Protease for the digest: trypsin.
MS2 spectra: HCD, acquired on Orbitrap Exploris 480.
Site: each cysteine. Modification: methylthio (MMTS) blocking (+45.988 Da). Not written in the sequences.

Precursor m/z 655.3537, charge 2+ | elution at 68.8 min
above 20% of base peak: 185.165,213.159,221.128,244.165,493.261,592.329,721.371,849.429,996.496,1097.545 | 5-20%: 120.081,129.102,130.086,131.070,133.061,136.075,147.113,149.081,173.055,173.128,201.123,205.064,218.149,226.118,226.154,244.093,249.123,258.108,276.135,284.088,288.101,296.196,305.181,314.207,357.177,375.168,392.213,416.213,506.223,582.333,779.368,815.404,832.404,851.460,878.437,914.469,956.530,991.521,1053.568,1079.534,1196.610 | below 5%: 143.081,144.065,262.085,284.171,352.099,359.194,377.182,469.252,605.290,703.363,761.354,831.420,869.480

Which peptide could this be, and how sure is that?
* IVTFQEVTSSAK - very strong

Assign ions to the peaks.
- 147.11: y1
- 218.15: y2
- 305.18: y3
- 392.21: y4
- 493.26: y5
- 592.33: y6
- 721.37: y7
- 849.43: y8
- 996.50: y9
- 1097.55: y10
- 1196.61: y11
- 213.16: b2
- 314.21: b3
- 129.10: y1-H2O
- 130.09: y1-NH3
- 201.12: y2-NH3
- 703.36: y7-H2O
- 831.42: y8-H2O
- 832.40: y8-NH3
- 416.21: y8-H2O²⁺
- 1079.53: y10-H2O
- 296.20: b3-H2O
- 185.17: a2
- 221.13: internal TF-CO
- 249.12: internal TF
- 258.11: internal QE
- 276.14: internal FQ
- 357.18: internal QEV
- 377.18: internal TFQ
- 506.22: internal TFQE
- 120.08: F immonium

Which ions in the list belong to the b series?
b2 and b3.

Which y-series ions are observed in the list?
y1, y2, y3, y4, y5, y6, y7, y8, y9, y10 and y11.

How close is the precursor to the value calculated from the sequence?
Calculated m/z 655.3535 implies an error of +0.2 ppm.

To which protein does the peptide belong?
Kinesin motor domain-containing protein (AXG93_4413s1040, A0A176W369), residues 775 to 786.